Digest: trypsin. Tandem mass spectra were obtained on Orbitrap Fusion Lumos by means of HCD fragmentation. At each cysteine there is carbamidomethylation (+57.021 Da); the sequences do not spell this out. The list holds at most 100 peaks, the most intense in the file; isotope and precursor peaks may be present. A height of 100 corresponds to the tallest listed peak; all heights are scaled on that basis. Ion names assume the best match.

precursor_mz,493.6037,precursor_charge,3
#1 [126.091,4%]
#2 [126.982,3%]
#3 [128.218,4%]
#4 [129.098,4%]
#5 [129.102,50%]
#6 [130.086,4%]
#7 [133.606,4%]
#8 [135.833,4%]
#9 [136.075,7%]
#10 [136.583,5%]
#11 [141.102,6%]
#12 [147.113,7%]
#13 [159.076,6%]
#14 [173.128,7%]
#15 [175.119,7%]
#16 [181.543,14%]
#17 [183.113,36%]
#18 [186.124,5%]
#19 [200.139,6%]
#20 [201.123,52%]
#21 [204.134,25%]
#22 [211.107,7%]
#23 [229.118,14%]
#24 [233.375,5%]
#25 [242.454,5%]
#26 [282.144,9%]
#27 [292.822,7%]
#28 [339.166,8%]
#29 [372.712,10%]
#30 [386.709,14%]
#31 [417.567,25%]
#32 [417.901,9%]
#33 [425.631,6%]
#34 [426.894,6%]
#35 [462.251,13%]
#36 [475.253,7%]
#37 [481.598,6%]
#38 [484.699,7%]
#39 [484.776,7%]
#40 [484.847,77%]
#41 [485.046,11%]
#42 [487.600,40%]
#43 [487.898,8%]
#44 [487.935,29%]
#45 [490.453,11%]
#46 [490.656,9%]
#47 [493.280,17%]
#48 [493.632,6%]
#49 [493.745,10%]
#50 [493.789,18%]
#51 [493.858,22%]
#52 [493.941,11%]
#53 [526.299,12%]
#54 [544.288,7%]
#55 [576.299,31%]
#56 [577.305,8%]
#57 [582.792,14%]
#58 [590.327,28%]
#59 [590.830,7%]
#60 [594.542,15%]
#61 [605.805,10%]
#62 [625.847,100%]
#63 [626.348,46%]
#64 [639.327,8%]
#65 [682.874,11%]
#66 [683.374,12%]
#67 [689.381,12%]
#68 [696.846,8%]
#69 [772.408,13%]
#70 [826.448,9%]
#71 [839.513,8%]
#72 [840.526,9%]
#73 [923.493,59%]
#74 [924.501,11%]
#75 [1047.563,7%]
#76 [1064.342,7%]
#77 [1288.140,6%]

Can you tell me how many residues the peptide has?
15 residues.

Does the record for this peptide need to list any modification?
Modifications to report: none.

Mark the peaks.
147.113 = y1 +K, 204.134 = y2 +G, 475.253 = y5 +AAE, 576.299 = y6 +T, 689.381 = y7 +I, 826.448 = y8 +H, 923.493 = y9 +P, 462.251 = y9^2, 526.299 = y10^2 +K, 590.327 = y12^2 +GA, 625.847 = y13^2 +A, 417.567 = y13^3, 229.118 = b2 +EV, 129.102 = y1-H2O, 130.086 = y1-NH3, 186.124 = y2-H2O, 211.107 = b2-H2O, 282.144 = b3-H2O, 339.166 = b4-H2O, 772.408 = b8-H2O, 386.709 = b8-H2O^2, 201.123 = a2, 487.600 = prec-H2O^3, 200.139 = int AK, 417.901 = y13^3 iso1, 487.935 = prec-H2O^3 iso1, 577.305 = y6 iso1, 590.830 = y12^2 iso1, 626.348 = y13^2 iso1, 924.501 = y9 iso1

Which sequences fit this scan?
1. EVAGAKPHITAAEGK (99%)